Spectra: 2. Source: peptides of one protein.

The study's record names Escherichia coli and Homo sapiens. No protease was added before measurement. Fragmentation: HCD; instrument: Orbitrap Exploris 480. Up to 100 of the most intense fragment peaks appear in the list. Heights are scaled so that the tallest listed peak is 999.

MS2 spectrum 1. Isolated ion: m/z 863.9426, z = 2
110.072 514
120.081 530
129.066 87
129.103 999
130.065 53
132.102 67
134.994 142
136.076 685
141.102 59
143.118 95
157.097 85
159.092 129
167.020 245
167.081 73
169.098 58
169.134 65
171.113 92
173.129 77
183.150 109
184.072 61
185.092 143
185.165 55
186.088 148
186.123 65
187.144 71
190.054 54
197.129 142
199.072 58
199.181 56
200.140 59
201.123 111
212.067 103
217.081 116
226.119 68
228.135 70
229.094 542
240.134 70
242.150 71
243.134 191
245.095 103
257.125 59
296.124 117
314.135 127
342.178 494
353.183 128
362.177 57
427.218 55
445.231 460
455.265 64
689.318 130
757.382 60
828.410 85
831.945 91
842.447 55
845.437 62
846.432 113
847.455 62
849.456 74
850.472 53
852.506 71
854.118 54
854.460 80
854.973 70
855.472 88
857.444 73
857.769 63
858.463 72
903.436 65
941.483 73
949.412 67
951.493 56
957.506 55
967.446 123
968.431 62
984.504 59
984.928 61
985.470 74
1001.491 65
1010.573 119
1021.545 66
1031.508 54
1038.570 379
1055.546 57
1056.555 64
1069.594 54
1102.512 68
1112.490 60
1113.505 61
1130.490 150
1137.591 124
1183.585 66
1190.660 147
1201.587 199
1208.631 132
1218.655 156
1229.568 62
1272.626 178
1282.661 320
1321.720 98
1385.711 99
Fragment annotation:
132.10,y1
445.23,y4
689.32,y6
1201.59,y11
1272.63,y12
1385.71,y13
229.09,b2
342.18,b3
455.27,b4
852.51,b8
1038.57,b10
1282.66,b12
243.13,y2-H2O
427.22,y4-H2O
1137.59,y11-CH4SO
1183.59,y11-H2O
1208.63,y12-CH4SO
1321.72,y13-CH4SO
212.07,b2-NH3
1021.55,b10-NH3
1218.66,b12-CH4SO
1010.57,a10
831.95,precursor-CH4SO++
242.15,internal LAG
296.12,internal PSE-H2O
314.14,internal PSE
Top hit: NNLLAGLRGEPM[Oxidation]PSEL
ID confidence: very high

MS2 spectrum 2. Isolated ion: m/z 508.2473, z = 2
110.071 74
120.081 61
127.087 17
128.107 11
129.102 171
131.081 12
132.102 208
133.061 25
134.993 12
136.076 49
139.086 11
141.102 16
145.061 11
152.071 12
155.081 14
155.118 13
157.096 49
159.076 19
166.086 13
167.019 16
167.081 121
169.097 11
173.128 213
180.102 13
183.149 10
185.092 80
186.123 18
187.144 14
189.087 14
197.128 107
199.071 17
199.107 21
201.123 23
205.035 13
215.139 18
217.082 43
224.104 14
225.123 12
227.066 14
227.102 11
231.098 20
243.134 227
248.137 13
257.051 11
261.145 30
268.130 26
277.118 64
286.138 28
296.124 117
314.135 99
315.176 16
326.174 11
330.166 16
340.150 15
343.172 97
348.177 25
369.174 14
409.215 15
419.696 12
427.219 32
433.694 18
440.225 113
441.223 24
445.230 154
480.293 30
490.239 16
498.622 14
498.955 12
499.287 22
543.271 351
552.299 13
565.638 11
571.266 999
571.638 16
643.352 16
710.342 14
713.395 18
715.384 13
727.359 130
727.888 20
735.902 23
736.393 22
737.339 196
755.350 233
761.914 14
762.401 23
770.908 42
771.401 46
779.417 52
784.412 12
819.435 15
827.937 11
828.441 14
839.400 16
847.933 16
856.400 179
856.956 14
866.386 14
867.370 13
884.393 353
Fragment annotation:
132.10,y1
261.15,y2
348.18,y3
445.23,y4
343.17,b3
440.23,b4
571.27,b5
286.14,b5++
755.35,b7
884.39,b8
243.13,y2-H2O
330.17,y3-H2O
427.22,y4-H2O
737.34,b7-H2O
369.17,b7-H2O++
866.39,b8-H2O
867.37,b8-NH3
433.69,b8-H2O++
315.18,a3
543.27,a5
727.36,a7
856.40,a8
157.10,internal PS-CO
167.08,internal PS-H2O
185.09,internal PS
189.09,internal SE-CO
199.07,internal SE-H2O
199.11,internal EP-CO
217.08,internal SE
227.10,internal EP
296.12,internal PSE-H2O
314.14,internal PSE
Top hit: RGEPMPSEL
ID confidence: very high

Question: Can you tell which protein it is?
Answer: Glyoxylate reductase/hydroxypyruvate reductase (GRHPR, Q9UBQ7, Homo sapiens).

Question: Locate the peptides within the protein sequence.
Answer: NNLLAGLRGEPMPSEL (311-326), RGEPMPSEL (318-326).

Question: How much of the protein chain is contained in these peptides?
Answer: Sequence coverage is 5% (16 of 328 residues).